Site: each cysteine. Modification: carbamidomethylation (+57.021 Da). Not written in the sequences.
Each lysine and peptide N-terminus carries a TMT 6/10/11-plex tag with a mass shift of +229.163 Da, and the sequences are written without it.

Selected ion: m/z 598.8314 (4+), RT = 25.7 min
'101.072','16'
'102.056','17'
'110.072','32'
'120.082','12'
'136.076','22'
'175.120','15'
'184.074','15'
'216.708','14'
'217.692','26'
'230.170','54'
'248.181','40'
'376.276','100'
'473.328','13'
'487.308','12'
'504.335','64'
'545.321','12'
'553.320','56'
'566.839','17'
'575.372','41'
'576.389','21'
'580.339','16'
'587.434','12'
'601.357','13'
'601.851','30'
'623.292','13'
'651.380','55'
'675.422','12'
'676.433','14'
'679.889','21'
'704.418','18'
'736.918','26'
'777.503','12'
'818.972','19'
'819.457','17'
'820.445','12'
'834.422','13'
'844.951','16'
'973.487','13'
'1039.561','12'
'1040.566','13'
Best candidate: KPEYEPVGNTDEAQK
Estimated confidence: 99%
Mods: only the fixed ones | Molecular formula: C97[13C]12H173N22[15N]3O34 | Calculated monoisotopic mass: 2391.2890 Da | Precursor mass error: +3.1 ppm | Share of listed intensity explained: 60% | Backbone bonds with an ion: 11 of 14 | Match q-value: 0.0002 | Measured neutral mass: 2391.296 Da
Peak assignments: y1 (376.276), y2 (504.335), y3 (575.372), y4 (704.418), y5 (819.457), b1 (587.434), b5^2+ (553.320), b6^2+ (601.851), b7^2+ (651.380), b8^2+ (679.889), b9^2+ (736.918), b11^2+ (844.951), y2-NH3 (487.308), imm Q (101.072), imm E (102.056), imm Y (136.076), intact tag (230.170)

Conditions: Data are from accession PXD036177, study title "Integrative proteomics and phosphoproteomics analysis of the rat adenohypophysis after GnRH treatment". Sample source (organism): Rattus norvegicus. Sample conditions: material: adenohypophysis; multiplexed conditions: negative control and GnRH (gonadorelin) treated. Proteins were cut into peptides with trypsin. Peptides were fragmented with HCD and the spectra were recorded on Q Exactive HF.